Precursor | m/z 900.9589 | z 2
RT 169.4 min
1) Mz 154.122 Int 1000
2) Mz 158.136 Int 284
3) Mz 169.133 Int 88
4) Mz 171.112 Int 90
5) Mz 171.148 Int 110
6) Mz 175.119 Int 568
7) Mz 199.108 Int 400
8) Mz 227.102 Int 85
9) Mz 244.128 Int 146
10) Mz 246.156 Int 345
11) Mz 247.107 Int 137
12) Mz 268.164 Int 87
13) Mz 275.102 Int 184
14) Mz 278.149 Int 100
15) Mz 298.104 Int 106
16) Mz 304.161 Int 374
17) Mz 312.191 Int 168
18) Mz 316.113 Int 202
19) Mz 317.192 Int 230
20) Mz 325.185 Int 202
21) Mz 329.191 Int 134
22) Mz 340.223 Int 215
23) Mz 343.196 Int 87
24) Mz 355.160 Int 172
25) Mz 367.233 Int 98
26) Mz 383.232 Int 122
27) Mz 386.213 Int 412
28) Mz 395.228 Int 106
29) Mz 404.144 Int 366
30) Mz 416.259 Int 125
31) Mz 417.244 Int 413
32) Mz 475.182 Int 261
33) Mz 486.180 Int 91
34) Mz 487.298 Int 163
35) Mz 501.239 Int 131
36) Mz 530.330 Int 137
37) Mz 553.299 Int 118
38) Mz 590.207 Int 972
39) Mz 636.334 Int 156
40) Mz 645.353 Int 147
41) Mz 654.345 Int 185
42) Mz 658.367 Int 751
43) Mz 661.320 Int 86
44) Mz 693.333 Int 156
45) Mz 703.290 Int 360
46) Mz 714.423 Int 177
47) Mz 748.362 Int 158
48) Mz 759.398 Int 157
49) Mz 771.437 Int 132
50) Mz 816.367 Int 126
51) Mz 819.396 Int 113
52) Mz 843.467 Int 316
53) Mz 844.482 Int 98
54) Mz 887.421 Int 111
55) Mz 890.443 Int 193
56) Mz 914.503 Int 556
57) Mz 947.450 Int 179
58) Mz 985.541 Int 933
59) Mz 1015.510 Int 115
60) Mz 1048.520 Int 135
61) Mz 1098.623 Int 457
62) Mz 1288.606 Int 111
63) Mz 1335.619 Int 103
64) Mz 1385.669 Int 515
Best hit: (-17.03)-QYEADLLAAEQVAVAAR (0.99)
Calculated monoisotopic mass: 1799.9054 Da
Precursor mass error: -1.2 ppm
Matched intensity: 42%
Protein's organism: Chlamydomonas reinhardtii
Neutral mass: 1799.903 Da
Residues the ladder does not order: Q1-Y2, Q11-V12
Assigned peaks: 175.12 [y1], 246.16 [y2], 317.19 [y3], 416.26 [y4], 487.30 [y5], 714.42 [y7], 843.47 [y8], 914.50 [y9], 985.54 [y10], 1098.62 [y11], 275.10 [b2], 404.14 [b3], 475.18 [b4], 590.21 [b5], 703.29 [b6], 247.11 [a2], 171.11 [internal VA], 298.10 [internal EAD-H2O], 316.11 [internal EAD]

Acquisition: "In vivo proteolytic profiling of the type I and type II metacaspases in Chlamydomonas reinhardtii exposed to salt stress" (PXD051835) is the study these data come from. The specimen is from Chlamydomonas reinhardtii. Recorded for this sample: material: cells; extract: N-terminal peptides enriched by strong cation exchange; mix: wild type (light label) and metacaspase mutant (heavy label). Proteolytic enzyme: trypsin. Mass spectrometer: Q Exactive HF. Fragmentation method: HCD.